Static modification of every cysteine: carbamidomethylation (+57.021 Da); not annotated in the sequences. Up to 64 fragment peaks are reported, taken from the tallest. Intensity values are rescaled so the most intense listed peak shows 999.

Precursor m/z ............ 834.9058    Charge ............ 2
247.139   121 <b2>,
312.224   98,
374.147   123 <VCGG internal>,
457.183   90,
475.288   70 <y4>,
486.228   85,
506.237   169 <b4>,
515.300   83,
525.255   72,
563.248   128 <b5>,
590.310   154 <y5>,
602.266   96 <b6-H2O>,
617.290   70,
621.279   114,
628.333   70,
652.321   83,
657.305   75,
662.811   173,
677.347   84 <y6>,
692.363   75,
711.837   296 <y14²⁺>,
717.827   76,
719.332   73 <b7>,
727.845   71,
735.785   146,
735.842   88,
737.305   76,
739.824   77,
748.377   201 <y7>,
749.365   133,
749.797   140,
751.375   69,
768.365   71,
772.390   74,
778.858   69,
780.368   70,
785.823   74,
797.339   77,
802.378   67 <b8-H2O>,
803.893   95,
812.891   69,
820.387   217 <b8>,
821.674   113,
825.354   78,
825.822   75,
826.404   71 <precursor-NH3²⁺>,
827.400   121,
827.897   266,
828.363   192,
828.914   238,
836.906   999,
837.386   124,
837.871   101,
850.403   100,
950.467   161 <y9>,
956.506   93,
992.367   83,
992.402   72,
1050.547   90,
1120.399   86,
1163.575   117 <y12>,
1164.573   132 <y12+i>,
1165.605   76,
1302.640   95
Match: VFVCGGVTTASDVQTK, probability 99%
Elemental formula: C71H117N19O25S | Backbone bonds with an ion: 9 of 15 | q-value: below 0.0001 | Measured neutral mass: 1667.797 Da

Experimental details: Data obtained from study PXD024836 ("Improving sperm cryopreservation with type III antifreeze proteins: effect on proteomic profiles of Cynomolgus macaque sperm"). The sample: organism: Macaca fascicularis; material: sperm. The digestion used trypsin. Spectra from timsTOF Pro.